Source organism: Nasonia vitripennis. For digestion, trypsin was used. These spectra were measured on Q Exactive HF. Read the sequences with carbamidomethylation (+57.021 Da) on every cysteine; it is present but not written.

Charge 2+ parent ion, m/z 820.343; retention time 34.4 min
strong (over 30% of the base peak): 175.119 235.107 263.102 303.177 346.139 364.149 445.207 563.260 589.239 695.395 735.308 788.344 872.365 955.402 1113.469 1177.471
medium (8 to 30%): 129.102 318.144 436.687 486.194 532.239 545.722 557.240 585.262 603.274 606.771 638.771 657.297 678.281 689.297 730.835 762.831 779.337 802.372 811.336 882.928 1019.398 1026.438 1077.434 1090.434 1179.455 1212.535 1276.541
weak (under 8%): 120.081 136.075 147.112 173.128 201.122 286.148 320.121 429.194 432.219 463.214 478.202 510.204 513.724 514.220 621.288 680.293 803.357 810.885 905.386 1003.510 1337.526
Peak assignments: y1 = 175.12 | y2 = 303.18 | y3 = 432.22 | y4 = 563.26 | y5 = 678.28 | y6 = 735.31 | y7 = 872.37 | y7 2+ = 436.69 | y8 = 1019.40 | y8 2+ = 510.20 | y9 = 1090.43 | y9 2+ = 545.72 | y10 = 1177.47 | y10 2+ = 589.24 | y11 = 1276.54 | y11 2+ = 638.77 | y12 2+ = 689.30 | y13 2+ = 762.83 | b2 = 263.10 | b3 = 364.15 | b4 = 463.21 | b6 = 621.29 | b8 = 905.39 | b10 = 1077.43 | y2-NH3 = 286.15 | y8-CH4SO = 955.40 | y8-CH4SO 2+ = 478.20 | y9-CH4SO = 1026.44 | y9-CH4SO 2+ = 513.72 | y10-CH4SO = 1113.47 | y10-CH4SO 2+ = 557.24 | y11-CH4SO = 1212.54 | y11-CH4SO 2+ = 606.77 | y12-CH4SO 2+ = 657.30 | y12-H2O 2+ = 680.29 | y13-CH4SO 2+ = 730.84 | b3-H2O = 346.14 | b4-H2O = 445.21 | b5-H2O = 532.24 | b6-H2O = 603.27 | a2 = 235.11 | precursor-CH4SO 2+ = 788.34 | precursor-H2O 2+ = 811.34 | int(TV-CO) = 173.13 | int(TV) = 201.12 | F immonium = 120.08
Top hit: DFTVSAM[Oxidation]HGDMEQR
Probability: 0.99
Molecular formula: C66H102N20O25S2
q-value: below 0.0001